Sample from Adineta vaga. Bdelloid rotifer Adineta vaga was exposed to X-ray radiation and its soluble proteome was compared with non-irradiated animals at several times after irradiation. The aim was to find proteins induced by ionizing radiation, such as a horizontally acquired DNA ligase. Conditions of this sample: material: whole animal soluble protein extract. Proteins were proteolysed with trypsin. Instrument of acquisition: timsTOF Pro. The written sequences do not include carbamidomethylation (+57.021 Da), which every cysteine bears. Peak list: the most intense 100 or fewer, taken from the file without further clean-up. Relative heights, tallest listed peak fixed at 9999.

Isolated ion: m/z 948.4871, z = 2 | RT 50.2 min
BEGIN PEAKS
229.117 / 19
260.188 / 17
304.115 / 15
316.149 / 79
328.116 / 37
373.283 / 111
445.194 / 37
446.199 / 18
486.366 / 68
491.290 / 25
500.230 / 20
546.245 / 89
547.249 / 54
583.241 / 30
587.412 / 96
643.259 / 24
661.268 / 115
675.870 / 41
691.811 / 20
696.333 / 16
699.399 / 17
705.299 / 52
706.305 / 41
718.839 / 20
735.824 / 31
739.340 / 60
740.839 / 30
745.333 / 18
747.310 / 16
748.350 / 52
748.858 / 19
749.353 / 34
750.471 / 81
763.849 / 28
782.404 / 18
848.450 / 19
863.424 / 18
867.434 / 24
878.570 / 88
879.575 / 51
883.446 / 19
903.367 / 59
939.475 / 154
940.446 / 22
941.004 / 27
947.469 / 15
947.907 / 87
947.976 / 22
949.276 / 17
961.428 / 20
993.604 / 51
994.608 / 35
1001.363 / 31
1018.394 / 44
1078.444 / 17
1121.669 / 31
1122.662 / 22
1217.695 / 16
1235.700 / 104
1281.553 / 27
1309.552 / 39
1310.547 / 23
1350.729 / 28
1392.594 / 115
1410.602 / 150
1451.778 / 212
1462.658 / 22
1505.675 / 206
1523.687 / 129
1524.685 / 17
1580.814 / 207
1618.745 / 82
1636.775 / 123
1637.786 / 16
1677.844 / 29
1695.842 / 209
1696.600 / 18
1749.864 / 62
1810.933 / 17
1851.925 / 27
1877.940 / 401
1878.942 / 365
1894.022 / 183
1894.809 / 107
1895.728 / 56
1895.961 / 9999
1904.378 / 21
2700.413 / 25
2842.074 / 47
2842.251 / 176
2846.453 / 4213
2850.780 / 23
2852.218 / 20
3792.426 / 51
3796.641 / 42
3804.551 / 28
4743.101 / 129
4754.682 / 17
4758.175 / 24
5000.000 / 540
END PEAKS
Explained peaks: y(3) 373.283 | y(4) 486.366 | y(5) 587.412 | y(6) 750.471 | y(7) 878.570 | y(8) 993.604 | y(9) 1121.669 | y(10) 1235.700 | y(11) 1350.729 | y(11)(2+) 675.870 | y(12) 1451.778 | y(13) 1580.814 | y(14) 1695.842 | b(3) 316.149 | b(4) 445.194 | b(5) 546.245 | b(6) 661.268 | b(8) 903.367 | b(9) 1018.394 | b(11) 1309.552 | b(12) 1410.602 | b(13) 1523.687 | b(14) 1636.775 | b(15) 1749.864 | y(10)-H2O 1217.695 | y(13)-NH3(2+) 782.404 | y(14)-H2O 1677.844 | b(6)-H2O 643.259 | b(9)-NH3 1001.363 | b(12)-H2O 1392.594 | b(13)-H2O 1505.675 | b(14)-H2O 1618.745 | a(11) 1281.553 | prec-H2O(2+) 939.475 | prec 1895.961 | b(4) iso1 446.199 | b(5) iso1 547.249 | y(7) iso1 879.575 | y(8) iso1 994.608 | b(11) iso1 1310.547 | b(13) iso1 1524.685 | b(14) iso1 1637.786
What it could be: {"SLDETDNQDKYTLLIK": "90%"}
Modifications: none; Mass error: +3.8 ppm; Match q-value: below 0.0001